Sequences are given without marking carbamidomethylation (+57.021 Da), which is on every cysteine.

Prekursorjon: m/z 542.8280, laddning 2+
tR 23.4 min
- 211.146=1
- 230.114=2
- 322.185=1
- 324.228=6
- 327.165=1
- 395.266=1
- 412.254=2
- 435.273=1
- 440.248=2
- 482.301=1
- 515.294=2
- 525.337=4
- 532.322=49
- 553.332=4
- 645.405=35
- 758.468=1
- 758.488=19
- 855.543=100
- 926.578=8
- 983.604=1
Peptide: TGAPILPLFR
How sure: near certain
Molecular formula: C52H85N13O12; Calculated monoisotopic mass: 1083.6441 Da; From protein: PA14 domain-containing protein (Amuc_1246, B2URI6); Position in protein: 378-387; Taxon: Akkermansia muciniphila; Precursor neutral mass: 1083.641 Da; Stretches of unproven order: F9-R10
Peak identities:
ion	m/z
b3	230.114
y2	322.185
internal PIL	324.228
b4	327.165
internal APIL	395.266
a5	412.254
y3	435.273
b5	440.248
y4-NH3	515.294
a6	525.337
y4	532.322
b6	553.332
y5	645.405
y6	758.488
y7	855.543
y8	926.578
y9	983.604

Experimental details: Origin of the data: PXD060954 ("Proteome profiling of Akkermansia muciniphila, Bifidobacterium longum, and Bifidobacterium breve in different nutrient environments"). Sample: Akkermansia muciniphila ATCC BAA-835. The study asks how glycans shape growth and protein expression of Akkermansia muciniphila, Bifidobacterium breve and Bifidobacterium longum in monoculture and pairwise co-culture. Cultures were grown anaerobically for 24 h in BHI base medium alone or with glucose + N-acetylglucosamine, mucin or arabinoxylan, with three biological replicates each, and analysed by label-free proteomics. Protease: trypsin. Mass spectrometer used: timsTOF Pro.